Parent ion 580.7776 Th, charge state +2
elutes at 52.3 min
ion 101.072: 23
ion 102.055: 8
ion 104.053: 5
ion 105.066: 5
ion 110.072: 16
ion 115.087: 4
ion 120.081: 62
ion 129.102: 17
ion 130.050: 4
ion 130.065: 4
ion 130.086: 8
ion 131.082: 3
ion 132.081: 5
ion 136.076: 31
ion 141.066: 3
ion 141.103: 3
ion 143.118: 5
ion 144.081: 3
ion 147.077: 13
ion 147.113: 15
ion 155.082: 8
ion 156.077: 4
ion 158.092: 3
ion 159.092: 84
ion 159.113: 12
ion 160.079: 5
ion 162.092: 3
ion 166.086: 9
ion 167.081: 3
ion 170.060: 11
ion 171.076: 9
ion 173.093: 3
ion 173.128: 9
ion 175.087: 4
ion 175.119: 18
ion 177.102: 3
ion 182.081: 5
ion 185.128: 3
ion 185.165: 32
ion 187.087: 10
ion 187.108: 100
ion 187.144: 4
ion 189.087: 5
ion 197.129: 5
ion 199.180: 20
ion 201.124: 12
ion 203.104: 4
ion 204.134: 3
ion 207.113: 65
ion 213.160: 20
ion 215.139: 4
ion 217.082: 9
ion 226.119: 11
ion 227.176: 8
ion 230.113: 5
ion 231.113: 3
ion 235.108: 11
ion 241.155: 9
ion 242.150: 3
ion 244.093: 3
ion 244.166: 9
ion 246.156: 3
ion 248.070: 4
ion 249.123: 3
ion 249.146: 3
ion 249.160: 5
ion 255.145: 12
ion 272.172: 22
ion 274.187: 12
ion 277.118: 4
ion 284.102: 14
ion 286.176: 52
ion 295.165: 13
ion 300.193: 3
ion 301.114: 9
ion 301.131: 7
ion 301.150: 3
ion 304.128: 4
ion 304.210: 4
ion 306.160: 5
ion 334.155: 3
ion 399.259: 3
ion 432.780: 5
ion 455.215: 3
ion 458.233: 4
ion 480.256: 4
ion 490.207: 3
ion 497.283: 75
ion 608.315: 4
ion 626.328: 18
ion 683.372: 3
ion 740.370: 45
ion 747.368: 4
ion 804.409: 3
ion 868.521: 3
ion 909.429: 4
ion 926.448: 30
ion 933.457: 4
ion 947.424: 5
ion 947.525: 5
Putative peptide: SFWNEPQPR 0.99
Modified residues: none
Mass error: -0.4 ppm
Intensity explained: 41%
Bond coverage: 6 of 8
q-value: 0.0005
Protein: Protein NipSnap homolog 1 (NIPSNAP1, Q9BPW8)
Position in protein: 171-179
Protein's organism: Homo sapiens
Precursor neutral mass: 1159.541 Da
Peptide ends: one end was not made by the enzyme
Order taken from the database: S1-F2, P6-Q7
Annotation: 101.072 = immonium Q, 102.055 = immonium E, 120.081 = immonium F, 158.092 = y1-NH3, 159.092 = immonium W, 175.119 = y1, 207.113 = a2, 235.108 = b2, 249.146 = y4++, 255.145 = y2-NH3, 272.172 = y2, 455.215 = y7-NH3++, 480.256 = y4-NH3, 497.283 = y4, 608.315 = y5-H2O, 626.328 = y5, 740.370 = y6, 909.429 = y7-NH3, 926.448 = y7

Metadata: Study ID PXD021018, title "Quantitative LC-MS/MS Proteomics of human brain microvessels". Origin (species): Homo sapiens. The sample: material: brain microvessels; extract: tryptic peptides (FASP). Protein cleavage by trypsin. The fragmentation method was HCD, and the measurements were made on Q Exactive HF.